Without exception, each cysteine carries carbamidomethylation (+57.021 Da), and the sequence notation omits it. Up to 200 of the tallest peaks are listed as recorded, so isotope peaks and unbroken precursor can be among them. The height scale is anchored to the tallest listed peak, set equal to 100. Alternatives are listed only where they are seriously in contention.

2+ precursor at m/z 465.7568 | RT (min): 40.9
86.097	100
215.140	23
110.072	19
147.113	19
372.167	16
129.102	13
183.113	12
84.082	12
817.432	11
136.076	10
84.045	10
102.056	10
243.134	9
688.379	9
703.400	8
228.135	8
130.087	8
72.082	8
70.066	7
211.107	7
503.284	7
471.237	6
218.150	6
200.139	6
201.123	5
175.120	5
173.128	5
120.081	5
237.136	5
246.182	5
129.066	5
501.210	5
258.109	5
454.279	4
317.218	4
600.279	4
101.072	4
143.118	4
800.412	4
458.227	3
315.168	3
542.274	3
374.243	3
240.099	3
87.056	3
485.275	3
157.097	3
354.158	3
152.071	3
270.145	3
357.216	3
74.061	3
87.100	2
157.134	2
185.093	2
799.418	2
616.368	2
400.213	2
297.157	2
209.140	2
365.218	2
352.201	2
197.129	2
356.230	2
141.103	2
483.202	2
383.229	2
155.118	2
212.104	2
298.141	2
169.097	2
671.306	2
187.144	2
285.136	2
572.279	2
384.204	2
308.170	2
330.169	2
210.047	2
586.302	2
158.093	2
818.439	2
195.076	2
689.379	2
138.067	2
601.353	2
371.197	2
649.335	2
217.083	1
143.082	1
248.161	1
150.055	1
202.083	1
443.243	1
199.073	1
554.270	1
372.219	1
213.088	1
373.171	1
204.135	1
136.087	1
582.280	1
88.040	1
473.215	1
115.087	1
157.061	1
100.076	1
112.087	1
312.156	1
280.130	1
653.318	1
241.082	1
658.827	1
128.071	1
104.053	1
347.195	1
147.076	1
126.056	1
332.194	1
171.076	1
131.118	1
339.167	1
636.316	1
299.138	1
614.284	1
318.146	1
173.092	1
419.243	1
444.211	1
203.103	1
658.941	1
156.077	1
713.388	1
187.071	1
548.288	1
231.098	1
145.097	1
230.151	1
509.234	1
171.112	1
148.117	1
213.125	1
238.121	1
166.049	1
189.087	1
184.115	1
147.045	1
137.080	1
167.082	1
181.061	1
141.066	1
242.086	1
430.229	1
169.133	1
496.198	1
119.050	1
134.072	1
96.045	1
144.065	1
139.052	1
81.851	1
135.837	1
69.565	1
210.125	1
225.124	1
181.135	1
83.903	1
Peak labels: 147.113: y1, 218.150: y2, 317.218: y3, 454.279: y4, 601.353: y5, 688.379: y6, 243.134: b2, 330.169: b3, 129.102: y1-H2O, 130.087: y1-NH3, 200.139: y2-H2O, 201.123: y2-NH3, 799.418: y7-H2O, 400.213: y7-H2O^2, 225.124: b2-H2O, 312.156: b3-H2O, 215.140: a2, 143.118: internal-VA-CO, 171.112: internal-VA, 189.087: internal-ES-CO, 199.073: internal-ES-H2O, 209.140: internal-HV-CO, 217.083: internal-ES, 237.136: internal-HV, 285.136: internal-FH, 308.170: internal-HVA, 354.158: internal-SFH-H2O, 372.167: internal-SFH, 384.204: internal-FHV, 471.237: internal-SFHV, 501.210: internal-ESFH, 72.082: immonium V, 84.045: immonium E-H2O, 84.082: immonium K-NH3, 86.097: immonium L/I, 102.056: immonium E, 110.072: immonium H, 120.081: immonium F, 87.100: immonium L/I+i, 148.117: y1+i, 373.171: internal-SFH+i, 689.379: y6+i
Peptide call: LESFHVAK - 0.99
Mods: none; Formula: C43H67N11O12; Theoretical neutral mass: 929.4971 Da; Intensity explained: 56%; Backbone bonds with an ion: 6 of 7; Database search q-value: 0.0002; Protein: Electron transfer flavoprotein subunit beta (etfb-1, Q9TXI4); Position in protein: 96-103; Taxon: Caenorhabditis elegans; Observed mass: 929.499 Da; Order not shown by the fragments: L1-E2

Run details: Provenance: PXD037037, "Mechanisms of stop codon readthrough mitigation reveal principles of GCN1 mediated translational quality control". Species listed for the study: Caenorhabditis elegans and Homo sapiens. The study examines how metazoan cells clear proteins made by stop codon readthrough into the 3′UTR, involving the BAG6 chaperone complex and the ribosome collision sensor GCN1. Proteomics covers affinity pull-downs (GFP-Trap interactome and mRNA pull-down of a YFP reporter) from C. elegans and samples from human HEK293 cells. Cleaved with trypsin. For these measurements the instrument was Q Exactive HF and fragmentation was done by HCD.